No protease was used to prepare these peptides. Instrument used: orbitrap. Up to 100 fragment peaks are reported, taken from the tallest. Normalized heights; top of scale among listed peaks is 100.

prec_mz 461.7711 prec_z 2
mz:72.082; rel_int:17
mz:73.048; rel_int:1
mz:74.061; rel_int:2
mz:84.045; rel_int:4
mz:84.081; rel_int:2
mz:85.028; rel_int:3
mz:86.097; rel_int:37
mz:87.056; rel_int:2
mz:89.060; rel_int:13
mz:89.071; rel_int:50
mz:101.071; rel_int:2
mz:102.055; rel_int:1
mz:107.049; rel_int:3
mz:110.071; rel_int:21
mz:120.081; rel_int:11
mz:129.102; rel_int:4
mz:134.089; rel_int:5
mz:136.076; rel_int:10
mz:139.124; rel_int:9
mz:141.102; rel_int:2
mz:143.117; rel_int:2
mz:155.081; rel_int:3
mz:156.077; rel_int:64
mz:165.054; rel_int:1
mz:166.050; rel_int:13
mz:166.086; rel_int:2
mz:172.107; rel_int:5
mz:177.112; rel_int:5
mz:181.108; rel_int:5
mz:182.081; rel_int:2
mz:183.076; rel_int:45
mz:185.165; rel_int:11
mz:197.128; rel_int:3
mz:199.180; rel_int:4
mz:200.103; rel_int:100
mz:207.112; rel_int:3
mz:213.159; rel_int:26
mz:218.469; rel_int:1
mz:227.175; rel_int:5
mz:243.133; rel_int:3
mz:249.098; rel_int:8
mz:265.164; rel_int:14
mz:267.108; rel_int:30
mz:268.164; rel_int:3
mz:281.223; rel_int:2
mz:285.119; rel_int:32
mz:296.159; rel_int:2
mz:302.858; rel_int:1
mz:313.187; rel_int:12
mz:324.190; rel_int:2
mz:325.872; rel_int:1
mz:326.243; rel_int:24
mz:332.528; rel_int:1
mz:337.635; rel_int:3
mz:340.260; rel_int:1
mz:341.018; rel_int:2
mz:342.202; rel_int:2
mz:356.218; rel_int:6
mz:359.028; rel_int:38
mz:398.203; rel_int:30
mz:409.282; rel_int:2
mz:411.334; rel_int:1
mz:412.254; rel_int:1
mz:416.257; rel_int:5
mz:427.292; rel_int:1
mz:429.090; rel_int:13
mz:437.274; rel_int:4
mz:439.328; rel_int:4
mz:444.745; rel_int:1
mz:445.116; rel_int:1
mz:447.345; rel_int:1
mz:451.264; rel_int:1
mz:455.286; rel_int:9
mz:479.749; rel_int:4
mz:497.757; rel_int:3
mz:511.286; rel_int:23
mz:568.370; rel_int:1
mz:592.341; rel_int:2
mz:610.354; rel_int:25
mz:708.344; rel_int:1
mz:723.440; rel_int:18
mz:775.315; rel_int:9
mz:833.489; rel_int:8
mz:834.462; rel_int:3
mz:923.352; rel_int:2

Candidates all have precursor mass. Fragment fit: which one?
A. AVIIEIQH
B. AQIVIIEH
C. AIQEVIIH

It's B: AQIVIIEH. Matched b and y ions: 1 for A, 9 for B and 3 for C.

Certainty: 0.99
Assigned peaks: 72.082 = imm V; 84.045 = imm E-H2O; 86.097 = imm L/I; 101.071 = imm Q; 102.055 = imm E; 110.071 = imm H; 156.077 = y1; 172.107 = a2; 183.076 = b2-NH3; 185.165 = int. IV-CO; 199.180 = int. II-CO; 200.103 = b2; 213.159 = int. IV; 227.175 = int. II; 243.133 = int. IE; 267.108 = y2-H2O; 285.119 = y2; 296.159 = b3-NH3; 313.187 = b3; 326.243 = int. IVI; 356.218 = int. IIE; 398.203 = y3; 412.254 = b4; 439.328 = int. IVII; 455.286 = int. VIIE; 511.286 = y4; 592.341 = y5-H2O; 610.354 = y5; 723.440 = y6; 833.489 = y7-H2O